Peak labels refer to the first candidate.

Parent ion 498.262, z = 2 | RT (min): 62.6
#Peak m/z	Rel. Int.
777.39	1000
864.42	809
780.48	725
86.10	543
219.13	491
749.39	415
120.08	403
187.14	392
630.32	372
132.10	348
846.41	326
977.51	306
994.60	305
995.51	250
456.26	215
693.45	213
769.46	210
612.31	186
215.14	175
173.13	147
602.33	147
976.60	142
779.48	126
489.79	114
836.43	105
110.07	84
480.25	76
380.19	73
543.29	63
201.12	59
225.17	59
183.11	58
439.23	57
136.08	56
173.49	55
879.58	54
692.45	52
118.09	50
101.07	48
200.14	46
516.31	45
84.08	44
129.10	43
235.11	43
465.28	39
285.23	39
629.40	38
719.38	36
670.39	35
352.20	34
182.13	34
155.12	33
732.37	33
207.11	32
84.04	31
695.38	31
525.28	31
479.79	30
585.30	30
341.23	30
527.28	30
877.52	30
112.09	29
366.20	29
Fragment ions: y1 +L 132.10 | y2 +S 219.13 | y3 +F 366.20 | b3 +RLA 341.23 | b4 +D 456.26 | b5 +S 543.29 | b6 +S 630.32 | b7 +F 777.39 | b8 +S 864.42 | y2-H2O 201.12 | b4-NH3 439.23 | b5-H2O 525.28 | b6-H2O 612.31 | b7-H2O++ 380.19 | b8-H2O 846.41 | a6 602.33 | a7 749.39 | a8 836.43 | prec 995.51 | int. SF-CO 207.11 | int. SF 235.11 | L/I immonium 86.10 | R-NH3 immonium 112.09 | F immonium 120.08
Match: RLADSSFSL 0.99
Modifications: none | Elemental formula: C43H70N12O15 | Theoretical neutral mass: 994.5084 Da | From protein: NUAK family SNF1-like kinase 1 (NUAK1, O60285) | Protein positions: 631-639 | Organism: Homo sapiens | Observed mass: 994.509 Da

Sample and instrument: The sample was obtained from Homo sapiens. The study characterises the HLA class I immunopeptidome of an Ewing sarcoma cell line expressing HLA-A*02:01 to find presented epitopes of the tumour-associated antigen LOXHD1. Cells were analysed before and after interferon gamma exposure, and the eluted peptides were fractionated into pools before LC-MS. The sample: run type: fraction series; strain: SK-N-MC expressing HLA-A*02:01; material: cells; health: Ewing sarcoma; treatment: untreated; extract: HLA class I peptides (bb7.2 immunoprecipitation); fraction: 2. Was there a digestion step? No, the peptides were measured without protease treatment. Instrument for these spectra: Orbitrap Fusion.